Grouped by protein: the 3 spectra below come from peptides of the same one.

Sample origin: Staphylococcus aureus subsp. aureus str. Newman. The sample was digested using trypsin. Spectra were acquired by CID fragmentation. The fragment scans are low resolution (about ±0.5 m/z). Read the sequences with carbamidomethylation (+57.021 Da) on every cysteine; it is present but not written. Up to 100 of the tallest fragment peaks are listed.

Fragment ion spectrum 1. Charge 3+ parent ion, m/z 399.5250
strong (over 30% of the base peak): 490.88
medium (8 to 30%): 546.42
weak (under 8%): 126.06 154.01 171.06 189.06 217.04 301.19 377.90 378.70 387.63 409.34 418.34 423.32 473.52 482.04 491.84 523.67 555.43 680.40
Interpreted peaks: 680.40 = y5 | 409.34 = y6++ | 490.88 = y7++ | 555.43 = y8++ | 217.04 = b2 | 387.63 = b6++ | 546.42 = y8-H2O++ | 189.06 = a2
First choice: SEYHEQYLK (near certain, 99%)

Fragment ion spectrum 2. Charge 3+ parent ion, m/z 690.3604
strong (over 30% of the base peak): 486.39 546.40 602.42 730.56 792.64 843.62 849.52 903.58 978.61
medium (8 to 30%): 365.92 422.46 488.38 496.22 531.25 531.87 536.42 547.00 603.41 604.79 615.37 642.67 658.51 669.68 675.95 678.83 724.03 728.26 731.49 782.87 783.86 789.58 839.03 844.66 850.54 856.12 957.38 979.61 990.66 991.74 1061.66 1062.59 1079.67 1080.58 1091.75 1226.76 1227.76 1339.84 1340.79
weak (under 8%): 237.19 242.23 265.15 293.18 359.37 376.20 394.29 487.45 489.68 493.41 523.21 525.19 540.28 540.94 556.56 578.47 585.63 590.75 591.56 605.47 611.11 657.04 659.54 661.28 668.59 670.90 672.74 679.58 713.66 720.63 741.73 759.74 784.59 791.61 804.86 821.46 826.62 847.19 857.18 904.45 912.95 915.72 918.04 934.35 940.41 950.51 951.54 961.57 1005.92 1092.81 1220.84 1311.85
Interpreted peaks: 359.37 = y3 | 488.38 = y4 | 602.42 = y5 | 730.56 = y6 | 365.92 = y6++ | 843.62 = y7 | 422.46 = y7++ | 990.66 = y8 | 496.22 = y8++ | 1091.75 = y9 | 546.40 = y9++ | 1220.84 = y10 | 611.11 = y10++ | 728.26 = y12++ | 792.64 = y13++ | 957.38 = y16++ | 486.39 = b4 | 615.37 = b5 | 849.52 = b7 | 978.61 = b8 | 1079.67 = b9 | 540.28 = b9++ | 1226.76 = b10 | 1339.84 = b11 | 791.61 = b13++ | 856.12 = b14++ | 826.62 = y7-NH3 | 961.57 = b8-NH3 | 1061.66 = b9-H2O | 903.58 = b15-H2O++ | 242.23 = a2 | 658.51 = a6 | 487.45 = b4 M+1 | 603.41 = y5 M+1 | 731.49 = y6 M+1 | 844.66 = y7 M+1 | 850.54 = b7 M+1 | 979.61 = b8 M+1 | 991.74 = y8 M+1 | 1062.59 = b9-H2O M+1 | 1080.58 = b9 M+1 | 1092.81 = y9 M+1 | 1227.76 = b10 M+1 | 1340.79 = b11 M+1
First choice: RITDEAYETFLKNEIAR (near certain, 99%)

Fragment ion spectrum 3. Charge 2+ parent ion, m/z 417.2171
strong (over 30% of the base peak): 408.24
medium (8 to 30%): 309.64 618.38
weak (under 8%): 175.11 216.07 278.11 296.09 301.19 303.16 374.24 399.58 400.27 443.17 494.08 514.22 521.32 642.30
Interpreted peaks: 175.11 = y1 | 303.16 = y2 | 374.24 = y3 | 618.38 = y5 | 309.64 = y5++ | 216.07 = b2 | 296.09 = b3-NH3 | 443.17 = b4-NH3 | 514.22 = b5-NH3 | 642.30 = b6-NH3 | 408.24 = precursor-H2O++
First choice: QSPFAQR (near certain, 99%)

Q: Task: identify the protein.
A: 5-methyltetrahydropteroyltriglutamate--homocysteine methyltransferase (metE, A6QE38).

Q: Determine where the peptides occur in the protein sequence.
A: QSPFAQR (396-402), RITDEAYETFLKNEIAR (440-456), SEYHEQYLK (600-608).

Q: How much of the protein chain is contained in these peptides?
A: Sequence coverage: 33/742 residues, 4%.